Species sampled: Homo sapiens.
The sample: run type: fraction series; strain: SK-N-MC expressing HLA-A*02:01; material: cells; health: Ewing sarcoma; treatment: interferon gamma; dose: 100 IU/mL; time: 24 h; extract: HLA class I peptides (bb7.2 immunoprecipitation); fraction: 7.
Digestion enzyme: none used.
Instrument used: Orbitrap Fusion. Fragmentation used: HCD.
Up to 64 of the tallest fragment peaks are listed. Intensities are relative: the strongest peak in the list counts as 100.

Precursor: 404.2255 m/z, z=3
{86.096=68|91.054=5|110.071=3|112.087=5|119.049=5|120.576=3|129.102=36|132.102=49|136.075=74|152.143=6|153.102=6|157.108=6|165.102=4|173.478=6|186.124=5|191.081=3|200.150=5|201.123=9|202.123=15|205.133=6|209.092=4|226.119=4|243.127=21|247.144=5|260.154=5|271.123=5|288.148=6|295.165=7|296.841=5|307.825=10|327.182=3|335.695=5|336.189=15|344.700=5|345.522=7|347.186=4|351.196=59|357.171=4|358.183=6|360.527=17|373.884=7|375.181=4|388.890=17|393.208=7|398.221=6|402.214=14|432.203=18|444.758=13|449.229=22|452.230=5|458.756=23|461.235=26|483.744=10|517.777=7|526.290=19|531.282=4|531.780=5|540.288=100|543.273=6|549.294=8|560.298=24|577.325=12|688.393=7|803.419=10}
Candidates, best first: {"RMSGKKDLYL": "near certain, 99%"}
Modified residues: none
Formula: C53H91N15O15S
Calculated mass: 1209.6540 Da
Mass error: +0.6 ppm
Cleavages seen: 8 of 9
Protein's organism: Homo sapiens
Neutral mass: 1209.655 Da
Residues whose order the peaks leave open: R1-M2
Fragment matches:
- y1, 132.10
- y2, 295.17
- b2, 288.15
- b3, 375.18
- b4, 432.20
- b5, 560.30
- b6, 688.39
- b6++, 344.70
- b7, 803.42
- b7++, 402.21
- b8++, 458.76
- b9++, 540.29
- b2-NH3, 271.12
- b3-H2O, 357.17
- b5-NH3, 543.27
- b6-H2O++, 335.70
- b6-NH3++, 336.19
- b7-H2O++, 393.21
- b9-H2O++, 531.28
- a2, 260.15
- a3, 347.19
- prec-H2O+++, 398.22
- int(GK), 186.12
- immonium L/I, 86.10
- immonium R-NH3, 112.09
- immonium Y, 136.08
- b9-H2O++ M+1, 531.78